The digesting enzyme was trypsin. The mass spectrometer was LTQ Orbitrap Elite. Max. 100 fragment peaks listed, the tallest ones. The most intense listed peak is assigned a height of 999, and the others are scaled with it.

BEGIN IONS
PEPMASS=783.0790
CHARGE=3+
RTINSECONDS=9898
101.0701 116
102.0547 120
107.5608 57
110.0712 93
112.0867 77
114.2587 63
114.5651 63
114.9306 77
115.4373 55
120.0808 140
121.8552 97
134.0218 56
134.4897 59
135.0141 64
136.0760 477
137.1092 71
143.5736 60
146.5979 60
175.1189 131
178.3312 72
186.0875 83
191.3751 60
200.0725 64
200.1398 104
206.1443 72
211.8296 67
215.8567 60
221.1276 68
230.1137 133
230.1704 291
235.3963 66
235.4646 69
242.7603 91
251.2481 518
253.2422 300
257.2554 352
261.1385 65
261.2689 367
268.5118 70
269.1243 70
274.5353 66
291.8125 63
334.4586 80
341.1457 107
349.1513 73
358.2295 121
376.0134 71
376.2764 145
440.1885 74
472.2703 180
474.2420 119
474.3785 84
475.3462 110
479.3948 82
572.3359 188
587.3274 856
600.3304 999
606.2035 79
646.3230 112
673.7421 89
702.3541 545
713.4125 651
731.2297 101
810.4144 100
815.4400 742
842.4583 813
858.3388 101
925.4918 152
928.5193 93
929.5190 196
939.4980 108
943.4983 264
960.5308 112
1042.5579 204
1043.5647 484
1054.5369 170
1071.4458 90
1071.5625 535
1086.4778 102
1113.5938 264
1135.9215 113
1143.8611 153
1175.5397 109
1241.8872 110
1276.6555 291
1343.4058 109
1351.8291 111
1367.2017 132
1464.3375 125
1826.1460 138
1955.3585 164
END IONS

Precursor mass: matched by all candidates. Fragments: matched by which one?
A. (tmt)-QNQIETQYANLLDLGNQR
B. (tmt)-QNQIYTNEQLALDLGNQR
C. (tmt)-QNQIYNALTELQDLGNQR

A, i.e. (tmt)-QNQIETQYANLLDLGNQR.

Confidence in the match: 99%
Fragment matches: Imm-Q 101.0701, Imm-E 102.0547, Imm-R-NH3 112.0867, Imm-Y 136.0760, y1 175.1189, internal AN 186.0875, internal TQ 230.1137, whole tag 230.1704, internal YAN 349.1513, b1 358.2295, b2 472.2703, y4 474.2420, a3 572.3359, y5 587.3274, b3 600.3304, y6 702.3541, b4 713.4125, y7 815.4400, b5 842.4583, b6-H2O 925.4918, y8 928.5193, b6 943.4983, y9 1042.5579, a7 1043.5647, b7-NH3 1054.5369, b7 1071.5625, y10 1113.5938, y11 1276.6555